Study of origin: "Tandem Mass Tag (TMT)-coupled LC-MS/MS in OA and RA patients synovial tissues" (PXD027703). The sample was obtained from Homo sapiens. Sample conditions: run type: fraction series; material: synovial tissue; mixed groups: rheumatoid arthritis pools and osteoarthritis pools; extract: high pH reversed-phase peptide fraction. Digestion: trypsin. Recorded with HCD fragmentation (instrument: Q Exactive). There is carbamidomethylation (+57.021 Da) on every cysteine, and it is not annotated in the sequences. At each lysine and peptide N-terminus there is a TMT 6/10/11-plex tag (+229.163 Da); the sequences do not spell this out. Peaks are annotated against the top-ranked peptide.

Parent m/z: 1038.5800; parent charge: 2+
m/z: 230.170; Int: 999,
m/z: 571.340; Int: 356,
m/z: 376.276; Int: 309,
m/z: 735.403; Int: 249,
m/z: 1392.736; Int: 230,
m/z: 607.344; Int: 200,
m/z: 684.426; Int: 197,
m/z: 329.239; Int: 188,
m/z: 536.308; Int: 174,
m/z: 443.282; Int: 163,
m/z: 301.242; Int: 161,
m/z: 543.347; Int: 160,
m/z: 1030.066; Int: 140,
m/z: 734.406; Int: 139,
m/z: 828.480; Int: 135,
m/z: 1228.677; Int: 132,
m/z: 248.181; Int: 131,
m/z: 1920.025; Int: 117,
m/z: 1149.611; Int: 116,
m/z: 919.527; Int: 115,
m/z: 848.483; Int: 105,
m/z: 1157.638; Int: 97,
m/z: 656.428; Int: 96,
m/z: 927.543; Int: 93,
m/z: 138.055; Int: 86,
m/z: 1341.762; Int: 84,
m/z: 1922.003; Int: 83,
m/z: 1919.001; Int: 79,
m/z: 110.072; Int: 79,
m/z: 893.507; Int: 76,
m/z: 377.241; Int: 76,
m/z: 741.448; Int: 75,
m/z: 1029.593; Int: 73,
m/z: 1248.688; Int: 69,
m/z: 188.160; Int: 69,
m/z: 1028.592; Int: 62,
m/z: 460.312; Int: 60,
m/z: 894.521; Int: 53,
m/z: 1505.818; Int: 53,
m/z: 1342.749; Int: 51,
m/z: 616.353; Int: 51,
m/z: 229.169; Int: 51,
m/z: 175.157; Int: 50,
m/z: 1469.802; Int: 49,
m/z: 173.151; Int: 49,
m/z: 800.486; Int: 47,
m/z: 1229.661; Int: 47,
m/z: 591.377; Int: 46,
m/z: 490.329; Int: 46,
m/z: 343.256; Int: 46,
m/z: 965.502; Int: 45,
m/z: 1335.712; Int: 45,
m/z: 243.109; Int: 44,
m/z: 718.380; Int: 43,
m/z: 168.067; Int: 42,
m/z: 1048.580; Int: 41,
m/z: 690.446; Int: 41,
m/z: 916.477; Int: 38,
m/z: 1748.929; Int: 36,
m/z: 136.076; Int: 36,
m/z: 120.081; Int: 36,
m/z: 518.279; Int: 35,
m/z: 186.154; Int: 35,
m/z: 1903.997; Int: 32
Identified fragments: cleaved tag (230.17), int(NQ) (243.11), a1+ (301.24), b1+ (329.24), y1+ (376.28), b2+ (443.28), y2+ (536.31), a3+ (543.35), b3+ (571.34), y3+ (607.34), a4+ (656.43), b4+ (684.43), y4-NH3+ (718.38), y4+ (735.40), b5+ (741.45), a6+ (800.49), b6+ (828.48), y5+ (848.48), y6+ (919.53), b7+ (927.54), b8+ (1028.59), b8+ iso1 (1029.59), prec-NH3++ (1030.07), y7+ (1048.58), y8+ (1149.61), b9+ (1157.64), b10+ (1228.68), y9+ (1248.69), y10+ (1335.71), b11+ (1341.76), y11+ (1392.74), b12+ (1469.80), y12+ (1505.82)
Possible identities:
1. VNQIGSVTEAIQACK 0.99
Precursor error: +0.2 ppm
Protein's organism: Homo sapiens
Neutral mass: 2075.145 Da
Residues whose order the peaks leave open: none